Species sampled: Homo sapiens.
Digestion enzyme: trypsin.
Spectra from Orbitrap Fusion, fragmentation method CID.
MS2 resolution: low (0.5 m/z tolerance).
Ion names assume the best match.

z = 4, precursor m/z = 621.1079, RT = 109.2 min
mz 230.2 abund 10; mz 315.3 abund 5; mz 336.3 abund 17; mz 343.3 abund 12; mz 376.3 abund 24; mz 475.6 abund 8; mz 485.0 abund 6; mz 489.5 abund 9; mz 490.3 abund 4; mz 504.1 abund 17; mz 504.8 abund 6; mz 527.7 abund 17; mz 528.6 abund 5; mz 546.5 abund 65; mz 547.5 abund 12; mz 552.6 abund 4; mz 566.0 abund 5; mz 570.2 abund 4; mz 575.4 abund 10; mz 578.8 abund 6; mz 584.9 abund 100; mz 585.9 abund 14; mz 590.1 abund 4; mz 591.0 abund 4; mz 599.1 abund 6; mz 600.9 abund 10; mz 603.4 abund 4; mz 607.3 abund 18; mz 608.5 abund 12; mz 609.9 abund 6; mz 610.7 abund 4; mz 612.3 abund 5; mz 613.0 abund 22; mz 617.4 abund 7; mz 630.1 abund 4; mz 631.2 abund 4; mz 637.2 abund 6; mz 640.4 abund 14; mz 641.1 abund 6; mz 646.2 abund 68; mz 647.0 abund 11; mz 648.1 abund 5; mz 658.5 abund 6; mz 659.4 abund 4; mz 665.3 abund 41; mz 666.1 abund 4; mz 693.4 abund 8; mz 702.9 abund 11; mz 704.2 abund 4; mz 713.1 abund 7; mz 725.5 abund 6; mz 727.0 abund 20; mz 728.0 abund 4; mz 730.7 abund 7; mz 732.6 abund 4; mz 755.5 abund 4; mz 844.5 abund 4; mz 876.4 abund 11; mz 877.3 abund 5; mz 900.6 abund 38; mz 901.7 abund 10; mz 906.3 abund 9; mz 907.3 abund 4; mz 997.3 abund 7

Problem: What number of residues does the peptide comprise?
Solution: The peptide has 20 residues.

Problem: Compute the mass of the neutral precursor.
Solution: 2480.402 Da = 4 × (m/z − 1.00728).

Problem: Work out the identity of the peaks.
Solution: y1 +K[TMT6plex] (376.3), y2 +L (489.5), y3 +G (546.5), y4 +A (617.4), y5 +L (730.7), y6 +N (844.5), y16(2+) (906.3), b4(2+) (336.3), b10(2+) (658.5), b11(2+) +H (727.0), b12(2+) +G (755.5), b12(3+) (504.1), b13(3+) +A (527.7), b15(2+) +GN (876.4), b15(3+) (584.9), b17(3+) +LA (646.2), b18(2+) +G (997.3), b18(3+) (665.3), b19(3+) +L (702.9), y3 isotope (547.5)

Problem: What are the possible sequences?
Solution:
1. [TMT6plex]-RIGDLQAFQGHGAGNLAGLK[TMT6plex], 0.99

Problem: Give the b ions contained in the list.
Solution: b4, b10, b11, b12, b13, b15, b17, b18 and b19.

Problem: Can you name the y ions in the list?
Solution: y1, y2, y3, y4, y5, y6 and y16.